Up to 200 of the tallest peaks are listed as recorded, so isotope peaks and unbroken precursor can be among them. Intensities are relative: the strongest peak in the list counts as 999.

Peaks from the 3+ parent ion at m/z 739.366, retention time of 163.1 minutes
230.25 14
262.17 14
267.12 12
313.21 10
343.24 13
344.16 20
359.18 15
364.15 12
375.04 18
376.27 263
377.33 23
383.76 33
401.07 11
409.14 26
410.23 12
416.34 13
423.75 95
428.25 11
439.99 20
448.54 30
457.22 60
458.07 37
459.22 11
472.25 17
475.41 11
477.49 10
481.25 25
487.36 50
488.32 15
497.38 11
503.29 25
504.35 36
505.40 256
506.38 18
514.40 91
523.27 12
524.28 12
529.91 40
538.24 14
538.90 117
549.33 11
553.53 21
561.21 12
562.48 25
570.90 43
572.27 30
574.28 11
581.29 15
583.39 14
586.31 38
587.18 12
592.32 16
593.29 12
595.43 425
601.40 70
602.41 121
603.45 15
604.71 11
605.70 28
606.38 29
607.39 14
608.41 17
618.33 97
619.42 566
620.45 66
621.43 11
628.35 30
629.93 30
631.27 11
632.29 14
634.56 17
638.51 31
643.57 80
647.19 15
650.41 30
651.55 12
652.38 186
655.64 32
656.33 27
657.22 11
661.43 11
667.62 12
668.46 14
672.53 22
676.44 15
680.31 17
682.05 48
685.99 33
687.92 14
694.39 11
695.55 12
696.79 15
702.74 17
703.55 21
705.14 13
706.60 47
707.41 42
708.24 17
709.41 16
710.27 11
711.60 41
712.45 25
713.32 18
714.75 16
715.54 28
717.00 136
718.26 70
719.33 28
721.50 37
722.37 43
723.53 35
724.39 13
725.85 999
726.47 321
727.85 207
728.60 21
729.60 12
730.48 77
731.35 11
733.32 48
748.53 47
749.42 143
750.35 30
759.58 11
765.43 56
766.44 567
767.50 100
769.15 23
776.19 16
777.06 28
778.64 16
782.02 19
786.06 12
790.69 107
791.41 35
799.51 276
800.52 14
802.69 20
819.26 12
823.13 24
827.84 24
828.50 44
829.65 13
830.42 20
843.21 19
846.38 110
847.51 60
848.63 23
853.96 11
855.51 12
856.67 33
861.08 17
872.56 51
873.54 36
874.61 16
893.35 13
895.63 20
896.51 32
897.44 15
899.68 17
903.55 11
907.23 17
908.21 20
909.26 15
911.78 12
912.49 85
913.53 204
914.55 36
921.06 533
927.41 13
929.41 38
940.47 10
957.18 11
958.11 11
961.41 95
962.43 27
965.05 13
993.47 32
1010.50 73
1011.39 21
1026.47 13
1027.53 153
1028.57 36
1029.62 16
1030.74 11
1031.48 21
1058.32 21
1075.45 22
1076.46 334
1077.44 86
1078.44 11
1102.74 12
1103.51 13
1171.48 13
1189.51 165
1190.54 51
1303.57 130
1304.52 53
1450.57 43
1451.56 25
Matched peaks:
376.27  y_1 +K[TMT6plex]
505.40  y_2 +Q[Deamidated]
619.42  y_3 +N
766.44  y_4 +F
913.53  y_5 +F
1027.53  y_6 +N
514.40  y_6^2+
570.90  y_7^2+ +L
628.35  y_8^2+ +D
685.99  y_9^2+ +D
503.29  b_3 +[TMT6plex]-DAS
618.33  b_4 +D
733.32  b_5 +D
846.38  b_6 +L
423.75  b_6^2+
961.41  b_7 +D
481.25  b_7^2+
1076.46  b_8 +D
538.90  b_8^2+
1189.51  b_9 +L
595.43  b_9^2+
1303.57  b_10 +N
652.38  b_10^2+
1450.57  b_11 +F
725.85  b_11^2+
799.51  b_12^2+ +F
921.06  b_14^2+ +NQ[Deamidated]
487.36  y_2-18
601.40  y_3-18
602.41  y_3-17
749.42  y_4-17
896.51  y_5-17
1010.50  y_6-17
717.00  b_11-18^2+
377.33  y_1 iso1
488.32  y_2-18 iso1
506.38  y_2 iso1
603.45  y_3-17 iso1
620.45  y_3 iso1
750.35  y_4-17 iso1
767.50  y_4 iso1
897.44  y_5-17 iso1
914.55  y_5 iso1
962.43  b_7 iso1
1011.39  y_6-17 iso1
1028.57  y_6 iso1
1077.44  b_8 iso1
1190.54  b_9 iso1
1304.52  b_10 iso1
1451.56  b_11 iso1
Suggested sequence: [TMT6plex]-DASDDLDDLNFFNQ[Deamidated]K[TMT6plex] - fairly confident / [TMT6plex]-DASDDLDDLNFFN[Deamidated]QK[TMT6plex] - doubtful
The site of the modification is ambiguous.
Modifications: a TMT 6/10/11-plex tag on the N-terminus, deamidation on Q14 and a TMT 6/10/11-plex tag on K15; Chemical formula: C91[13C]8H148N20[15N]2O35; Explained intensity: 65%; Cleavages seen: 12 of 14; Protein: Eukaryotic translation initiation factor 2 subunit 2 (EIF2S2, P20042); Location: 65-79; Protein's organism: Homo sapiens

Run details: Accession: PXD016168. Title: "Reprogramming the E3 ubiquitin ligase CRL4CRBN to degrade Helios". The sample material stems from Homo sapiens. Conditions of this sample: run type: fraction series; strain: Jurkat; material: cells; health: T-cell acute lymphoblastic leukemia cell line; time: 4 hours; tmt channels: vehicle (DMSO) x3, ALV1 1 µM, ALV2 1 µM; fraction: 3. Protein cleavage by trypsin. MS/MS on Orbitrap Fusion Lumos, fragmentation by CID. Fragment m/z values are accurate only to about 0.5.